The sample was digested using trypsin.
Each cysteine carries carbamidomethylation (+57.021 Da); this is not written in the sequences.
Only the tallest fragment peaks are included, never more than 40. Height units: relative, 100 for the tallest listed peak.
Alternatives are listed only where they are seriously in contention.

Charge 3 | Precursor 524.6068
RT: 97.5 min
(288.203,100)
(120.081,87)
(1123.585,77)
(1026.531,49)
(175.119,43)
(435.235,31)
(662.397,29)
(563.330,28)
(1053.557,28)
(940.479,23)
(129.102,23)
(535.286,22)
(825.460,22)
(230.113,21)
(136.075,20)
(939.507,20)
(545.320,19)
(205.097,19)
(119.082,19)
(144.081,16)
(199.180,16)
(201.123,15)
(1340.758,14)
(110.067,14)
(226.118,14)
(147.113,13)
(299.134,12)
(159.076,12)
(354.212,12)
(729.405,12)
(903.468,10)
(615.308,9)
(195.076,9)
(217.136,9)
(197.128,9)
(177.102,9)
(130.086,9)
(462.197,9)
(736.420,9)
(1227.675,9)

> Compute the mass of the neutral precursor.
By the relation M = (m/z − 1.00728) × 3, M is 1570.799 Da.

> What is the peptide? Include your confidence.
#1 FGMLPSNYVKPYR (prob. 99%)

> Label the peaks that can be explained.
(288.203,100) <?>
(120.081,87) <Imm-F>
(1123.585,77) <y9>
(1026.531,49) <y8>
(175.119,43) <y1>
(435.235,31) <y3>
(662.397,29) <y5>
(563.330,28) <y4>
(1053.557,28) <?>
(940.479,23) <?>
(129.102,23) <?>
(535.286,22) <?>
(825.460,22) <y6>
(230.113,21) <?>
(136.075,20) <Imm-Y>
(939.507,20) <y7>
(545.320,19) <y4-18>
(205.097,19) <b2>
(119.082,19) <?>
(144.081,16) <?>
(199.180,16) <?>
(201.123,15) <?>
(1340.758,14) <?>
(110.067,14) <?>
(226.118,14) <?>
(147.113,13) <?>
(299.134,12) <internal PSN>
(159.076,12) <?>
(354.212,12) <?>
(729.405,12) <?>
(903.468,10) <?>
(615.308,9) <?>
(195.076,9) <?>
(217.136,9) <?>
(197.128,9) <?>
(177.102,9) <a2>
(130.086,9) <?>
(462.197,9) <internal PSNY>
(736.420,9) <?>
(1227.675,9) <?>

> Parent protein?
Putative nebulin (A0A5K4ESH2), residues 320 to 332; it is shared, with other genes numbering 3.

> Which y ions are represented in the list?
y1, y3, y4, y5, y6, y7, y8 and y9.

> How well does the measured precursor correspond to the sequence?
The m/z should be 524.6061 in theory, so the error is +1.2 ppm.